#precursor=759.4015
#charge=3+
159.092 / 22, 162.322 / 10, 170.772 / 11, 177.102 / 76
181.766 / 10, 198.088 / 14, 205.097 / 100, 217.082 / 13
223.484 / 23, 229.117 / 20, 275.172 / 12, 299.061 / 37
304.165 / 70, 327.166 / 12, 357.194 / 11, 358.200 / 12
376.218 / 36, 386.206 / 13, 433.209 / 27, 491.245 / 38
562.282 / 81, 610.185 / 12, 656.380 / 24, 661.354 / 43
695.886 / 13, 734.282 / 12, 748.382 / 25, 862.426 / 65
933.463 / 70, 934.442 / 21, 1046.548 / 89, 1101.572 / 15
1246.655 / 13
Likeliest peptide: GFVELWGLQSIIANSVADTAGK [secure, 99%]
Modifications: none
Calculated mass: 2275.1848 Da
Precursor error: -1.0 ppm
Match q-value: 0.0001
From protein: Argininosuccinate synthase (argG, A0A060HL48)
Location: 383-404
Neutral mass: 2275.183 Da
Fragment matches: 275.172 y3, 376.218 y4, 491.245 y5, 562.282 y6, 661.354 y7, 748.382 y8, 862.426 y9, 933.463 y10, 1046.548 y11, 1246.655 y13, 205.097 b2, 304.165 b3, 433.209 b4, 1101.572 y21-NH3++, 177.102 a2, 217.082 DT internal, 229.117 VE internal, 357.194 LWG internal, 386.206 GLQS internal, 159.092 imm(W)

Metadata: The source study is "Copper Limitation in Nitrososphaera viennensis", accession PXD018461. The specimen is from Nitrososphaera viennensis EN76. Sample details: strain: EN76; material: cells; treatment: copper limitation (TETA chelator); time: 13 days; extract: TRIzol protein extract. Proteolysis was carried out with trypsin. The spectra were recorded on Q Exactive Plus. Multiply charged fragments may be listed at their singly charged m/z, since the data were charge-deconvoluted.